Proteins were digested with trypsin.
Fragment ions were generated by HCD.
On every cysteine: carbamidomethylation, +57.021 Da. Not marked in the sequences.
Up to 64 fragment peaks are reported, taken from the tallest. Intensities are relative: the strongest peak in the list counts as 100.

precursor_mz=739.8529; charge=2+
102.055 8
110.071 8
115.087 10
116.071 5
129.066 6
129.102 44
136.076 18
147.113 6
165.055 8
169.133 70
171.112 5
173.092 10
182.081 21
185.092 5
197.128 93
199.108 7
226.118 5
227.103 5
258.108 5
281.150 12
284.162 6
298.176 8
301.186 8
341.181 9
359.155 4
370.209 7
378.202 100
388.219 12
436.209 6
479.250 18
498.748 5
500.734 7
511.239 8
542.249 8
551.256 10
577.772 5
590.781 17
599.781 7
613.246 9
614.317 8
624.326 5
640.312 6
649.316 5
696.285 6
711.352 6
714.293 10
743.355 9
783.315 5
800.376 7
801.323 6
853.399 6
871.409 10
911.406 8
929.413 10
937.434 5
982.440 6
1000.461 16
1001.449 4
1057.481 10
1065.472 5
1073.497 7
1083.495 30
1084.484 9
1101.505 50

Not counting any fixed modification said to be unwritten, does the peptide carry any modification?
No, nothing to report.

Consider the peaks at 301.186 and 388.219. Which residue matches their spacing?
The difference is 87.033, which corresponds to serine (S), residue mass 87.032.

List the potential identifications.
{"ATKSPEEGAETPVY": 0.99}

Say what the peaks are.
imm. E	102.055
int. GA	129.066
imm. Y	136.076
int. PV-CO	169.133
int. TP-CO	171.112
b(2)	173.092
y(1)	182.081
int. SP	185.092
int. PV	197.128
int. TP	199.108
int. PE	227.103
int. EGA	258.108
y(2)	281.150
b(3)-NH3	284.162
int. TPV	298.176
b(3)	301.186
int. GAET	359.155
b(4)-H2O	370.209
y(3)	378.202
b(4)	388.219
b(9)(2+)	436.209
y(4)	479.250
b(10)(2+)	500.734
b(11)-H2O(2+)	542.249
b(11)(2+)	551.256
b(12)-H2O(2+)	590.781
b(12)(2+)	599.781
int. PEEGAE	613.246
b(6)	614.317
b(13)-H2O(2+)	640.312
b(13)(2+)	649.316
b(7)	743.355
b(8)	800.376
b(9)-H2O	853.399
b(9)	871.409
b(10)-H2O	982.440
b(10)	1000.461
b(11)-H2O	1083.495
b(11)-NH3	1084.484
b(11)	1101.505

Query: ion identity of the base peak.
m/z 378.202 = y(3); the last 3 residues (PVY), charge 1+.

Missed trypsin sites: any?
1 found, after K3.

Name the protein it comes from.
Carbonyl reductase [NADPH] 1 (CBR1, P16152), residues 240 to 253.

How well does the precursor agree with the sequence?
Since the calculated m/z is 739.8541, the error works out to -1.6 ppm.